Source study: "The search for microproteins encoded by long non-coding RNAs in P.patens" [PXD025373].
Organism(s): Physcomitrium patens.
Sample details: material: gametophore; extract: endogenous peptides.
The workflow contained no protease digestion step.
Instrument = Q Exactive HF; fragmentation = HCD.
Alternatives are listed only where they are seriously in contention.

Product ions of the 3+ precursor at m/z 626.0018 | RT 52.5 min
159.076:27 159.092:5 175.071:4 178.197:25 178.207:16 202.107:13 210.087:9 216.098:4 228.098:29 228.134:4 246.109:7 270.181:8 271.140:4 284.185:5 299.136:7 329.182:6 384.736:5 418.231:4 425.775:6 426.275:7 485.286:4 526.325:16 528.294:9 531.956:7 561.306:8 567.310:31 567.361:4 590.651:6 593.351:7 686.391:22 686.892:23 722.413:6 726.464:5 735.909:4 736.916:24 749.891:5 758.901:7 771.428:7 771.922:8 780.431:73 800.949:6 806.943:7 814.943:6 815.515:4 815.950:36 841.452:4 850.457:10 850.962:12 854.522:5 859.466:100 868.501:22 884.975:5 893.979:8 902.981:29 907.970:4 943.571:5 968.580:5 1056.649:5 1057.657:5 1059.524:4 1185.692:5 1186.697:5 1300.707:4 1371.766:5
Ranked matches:
- ASSASTWELQRKLTNLA [very high]
Chemical formula: C81H134N24O27
Monoisotopic mass: 1874.9850 Da
Precursor error: -0.8 ppm
Explained intensity: 65%
From protein: 60S acidic ribosomal protein P3 (LOC112274673, A9TMJ4)
Location: 28-44
Neutral mass: 1874.984 Da
Residues the ladder does not order: R11-L13, T14-L16
Peaks accounted for:
859.466  y15^2+
780.431  y13^2+
815.950  y14^2+
902.981  y16^2+
228.098  b3-18
159.076  b2
736.916  y12^2+
686.892  y11^2+ 13C
686.391  y11^2+
850.962  y15-17^2+
850.457  y15-18^2+
771.922  y13-17^2+
893.979  b16^2+
299.136  b4-18
593.351  y10^2+
771.428  y13-18^2+
246.109  b3
806.943  y14-18^2+
329.182  internal LTN
1371.766  y11
1186.697  y10 13C
1057.657  y9 13C
1185.692  y10
1056.649  y9
159.092  Imm-W
943.571  y8
884.975  b16-18^2+
175.071  internal SS
216.098  internal TN
815.515  y7
418.231  y4
228.134  internal NL